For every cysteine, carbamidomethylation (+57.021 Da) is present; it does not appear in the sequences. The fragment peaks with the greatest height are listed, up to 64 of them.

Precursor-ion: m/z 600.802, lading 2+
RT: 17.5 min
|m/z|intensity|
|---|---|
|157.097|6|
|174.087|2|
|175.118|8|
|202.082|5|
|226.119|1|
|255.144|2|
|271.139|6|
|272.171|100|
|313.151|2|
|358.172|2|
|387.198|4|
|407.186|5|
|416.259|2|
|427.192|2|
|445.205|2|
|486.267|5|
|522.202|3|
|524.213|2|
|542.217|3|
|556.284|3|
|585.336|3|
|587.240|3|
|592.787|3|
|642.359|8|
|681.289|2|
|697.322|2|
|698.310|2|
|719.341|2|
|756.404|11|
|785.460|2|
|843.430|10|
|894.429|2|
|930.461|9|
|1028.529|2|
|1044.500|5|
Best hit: GVNSSNGVVDPR [0.99]
Mods: none
Formula: C48H81N17O19
Calculated mass: 1199.5895 Da
Explained intensity: 86%
Protein: Ubiquitin-conjugating enzyme E2 variant 1 (UBE2V1, Q13404)
Residues: 92-103
Taxon: Homo sapiens
Precursor neutral mass: 1199.589 Da
Residues whose order the peaks leave open: G1-V2
Annotation: 157.097 (b2) | 174.087 (internal NS-28) | 175.118 (y1) | 202.082 (internal NS) | 255.144 (y2-17) | 271.139 (b3) | 272.171 (y2) | 358.172 (b4) | 387.198 (y3) | 427.192 (b5-18) | 445.205 (b5) | 486.267 (y4) | 542.217 (b6-17) | 585.336 (y5) | 642.359 (y6) | 697.322 (b8-18) | 698.310 (b8-17) | 756.404 (y7) | 843.430 (y8) | 930.461 (y9) | 1044.500 (y10)

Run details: Biological source: Homo sapiens. Sample details: run type: fraction series; strain: Jurkat; material: cell lysate; extract: ubiquitinated peptides (COFRADIC enrichment); method: Q Exactive. For these spectra the fragmentation method was HCD.